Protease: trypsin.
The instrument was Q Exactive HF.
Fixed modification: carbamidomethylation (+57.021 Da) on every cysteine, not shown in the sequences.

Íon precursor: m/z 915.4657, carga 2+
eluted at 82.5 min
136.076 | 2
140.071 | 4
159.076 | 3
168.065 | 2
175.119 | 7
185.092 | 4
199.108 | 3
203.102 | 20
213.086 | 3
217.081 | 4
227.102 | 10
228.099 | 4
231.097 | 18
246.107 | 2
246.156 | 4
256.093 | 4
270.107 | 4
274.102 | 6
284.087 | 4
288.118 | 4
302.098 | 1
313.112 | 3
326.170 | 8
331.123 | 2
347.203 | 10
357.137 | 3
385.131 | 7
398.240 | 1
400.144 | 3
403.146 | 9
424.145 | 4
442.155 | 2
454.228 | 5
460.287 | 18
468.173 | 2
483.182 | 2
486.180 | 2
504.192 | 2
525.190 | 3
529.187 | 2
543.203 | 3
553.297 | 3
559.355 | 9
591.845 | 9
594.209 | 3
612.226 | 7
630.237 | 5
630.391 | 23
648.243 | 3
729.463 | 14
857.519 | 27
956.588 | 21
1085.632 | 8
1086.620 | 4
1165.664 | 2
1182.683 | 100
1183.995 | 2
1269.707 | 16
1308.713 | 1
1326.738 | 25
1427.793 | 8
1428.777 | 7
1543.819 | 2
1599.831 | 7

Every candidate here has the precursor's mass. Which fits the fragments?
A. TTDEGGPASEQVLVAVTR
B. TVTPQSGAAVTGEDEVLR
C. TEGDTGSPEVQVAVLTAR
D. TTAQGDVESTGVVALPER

The answer is C. Ion matches (b and y): 5 for A, 1 for B, 21 for C and 2 for D.

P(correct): 0.99
Interpreted peaks: {"TG internal": 159.076, "y1": 175.119, "SP internal": 185.092, "PE-CO internal": 199.108, "a2": 203.102, "b2-H2O": 213.086, "DT internal": 217.081, "PE internal": 227.102, "TGS-H2O internal": 228.099, "b2": 231.097, "TGS internal": 246.107, "y2": 246.156, "GDT-H2O internal": 256.093, "b3-H2O": 270.107, "GDT internal": 274.102, "EGD-H2O internal": 284.087, "b3": 288.118, "EGD internal": 302.098, "PEV internal": 326.170, "GDTG internal": 331.123, "y3": 347.203, "b4-H2O": 385.131, "VQVA internal": 398.240, "b4": 403.146, "PEVQ internal": 454.228, "y4": 460.287, "b5-H2O": 486.180, "b5": 504.192, "b6-H2O": 543.203, "PEVQV internal": 553.297, "y5": 559.355, "y11++": 591.845, "b7-H2O": 630.237, "y6": 630.391, "b7": 648.243, "y7": 729.463, "y8": 857.519, "y9": 956.588, "y10": 1085.632, "y11-NH3": 1165.664, "y11": 1182.683, "y12": 1269.707, "y13-H2O": 1308.713, "y13": 1326.738, "y14": 1427.793, "y16": 1599.831}